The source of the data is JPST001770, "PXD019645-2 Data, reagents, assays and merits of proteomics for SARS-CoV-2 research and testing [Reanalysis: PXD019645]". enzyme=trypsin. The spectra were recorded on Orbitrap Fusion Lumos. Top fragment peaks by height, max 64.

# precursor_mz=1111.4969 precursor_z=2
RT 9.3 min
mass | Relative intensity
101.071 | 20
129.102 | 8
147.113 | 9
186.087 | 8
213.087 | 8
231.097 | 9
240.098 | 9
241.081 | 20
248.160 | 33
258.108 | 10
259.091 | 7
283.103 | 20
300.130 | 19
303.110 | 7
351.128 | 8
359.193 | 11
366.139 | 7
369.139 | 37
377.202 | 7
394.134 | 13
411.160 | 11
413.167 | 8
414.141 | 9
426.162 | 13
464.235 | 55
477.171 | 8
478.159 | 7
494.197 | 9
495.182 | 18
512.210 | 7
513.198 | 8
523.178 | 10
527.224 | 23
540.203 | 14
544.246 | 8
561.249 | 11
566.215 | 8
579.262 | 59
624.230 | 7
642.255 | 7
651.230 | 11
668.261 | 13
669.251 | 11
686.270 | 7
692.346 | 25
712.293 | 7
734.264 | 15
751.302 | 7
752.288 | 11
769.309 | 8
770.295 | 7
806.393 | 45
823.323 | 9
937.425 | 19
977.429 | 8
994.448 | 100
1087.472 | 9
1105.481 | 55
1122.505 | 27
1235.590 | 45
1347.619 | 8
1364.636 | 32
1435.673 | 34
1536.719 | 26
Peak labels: 101.071 imm. Q; 129.102 y_1-H2O; 147.113 y_1; 186.087 internal QG; 231.097 a_2; 240.098 internal EQ-H2O; 241.081 b_2-H2O; 248.160 y_2; 258.108 internal EQ; 259.091 b_2; 300.130 internal QGN; 303.110 internal GMN; 359.193 y_3-H2O; 369.139 b_3-H2O; 377.202 y_3; 426.162 b_4-H2O; 464.235 y_4; 540.203 b_5-H2O; 561.249 y_5-H2O; 579.262 y_5; 668.261 b_6-H2O; 669.251 b_6-NH3; 686.270 b_6; 692.346 y_6; 769.309 b_7-H2O; 770.295 b_7-NH3; 806.393 y_7; 937.425 y_8; 977.429 y_9-NH3; 994.448 y_9; 1105.481 y_10-NH3; 1122.505 y_10; 1235.590 y_11; 1347.619 y_12-NH3; 1364.636 y_12; 1435.673 y_13; 1536.719 y_14
First choice: EEQGNQTAELQGMNIDSETK
How sure: 0.99
Also possible: -
Calculated mass: 2220.9805 Da
Error: -0.6 ppm
Cleavages seen: 15 of 19
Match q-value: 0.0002
Residues whose order the peaks leave open: Q3-Q6